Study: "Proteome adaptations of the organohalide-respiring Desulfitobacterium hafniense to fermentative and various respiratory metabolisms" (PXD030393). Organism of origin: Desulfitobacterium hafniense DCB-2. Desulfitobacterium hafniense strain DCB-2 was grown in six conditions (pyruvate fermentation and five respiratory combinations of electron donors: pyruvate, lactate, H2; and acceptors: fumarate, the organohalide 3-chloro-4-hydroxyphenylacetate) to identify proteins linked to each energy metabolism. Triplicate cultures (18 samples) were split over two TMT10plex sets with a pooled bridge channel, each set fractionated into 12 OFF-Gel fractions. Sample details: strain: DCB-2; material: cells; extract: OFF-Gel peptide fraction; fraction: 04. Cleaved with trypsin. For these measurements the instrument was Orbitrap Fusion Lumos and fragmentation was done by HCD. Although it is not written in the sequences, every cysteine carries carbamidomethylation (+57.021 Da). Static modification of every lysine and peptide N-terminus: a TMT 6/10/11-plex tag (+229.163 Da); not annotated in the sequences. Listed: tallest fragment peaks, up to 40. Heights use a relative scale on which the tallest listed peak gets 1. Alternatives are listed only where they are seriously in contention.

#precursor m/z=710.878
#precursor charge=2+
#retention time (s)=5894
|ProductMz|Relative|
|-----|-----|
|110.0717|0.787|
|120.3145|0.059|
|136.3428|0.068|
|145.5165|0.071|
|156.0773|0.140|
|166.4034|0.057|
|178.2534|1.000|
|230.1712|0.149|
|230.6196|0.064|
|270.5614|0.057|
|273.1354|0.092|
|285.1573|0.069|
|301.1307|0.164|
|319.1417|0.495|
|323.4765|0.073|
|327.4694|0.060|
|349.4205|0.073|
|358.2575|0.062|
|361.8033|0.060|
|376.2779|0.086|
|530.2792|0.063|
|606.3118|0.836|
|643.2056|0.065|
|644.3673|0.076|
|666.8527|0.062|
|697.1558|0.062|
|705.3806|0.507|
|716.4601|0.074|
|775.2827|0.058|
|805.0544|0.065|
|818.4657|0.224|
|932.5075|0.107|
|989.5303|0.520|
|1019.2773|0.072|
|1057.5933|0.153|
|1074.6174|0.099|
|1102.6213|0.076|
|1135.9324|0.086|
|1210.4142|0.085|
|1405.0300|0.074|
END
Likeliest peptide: GFGDVINGIHY
Estimated confidence: 99%
Mods: only the fixed ones
Formula: C63[13C]4H98N15[15N]O18
Monoisotopic mass: 1419.7350 Da
Backbone bonds with an ion: 6 of 10
Neutral mass: 1419.741 Da
Peptide ends: one end was not made by the enzyme
Identified fragments:
- 110.0717: imm(H)
- 230.1712: intact tag
- 285.1573: internal ING
- 301.1307: y2-H2O
- 319.1417: y2
- 606.3118: b4
- 705.3806: b5
- 818.4657: b6
- 932.5075: b7
- 989.5303: b8
- 1074.6174: a9
- 1102.6213: b9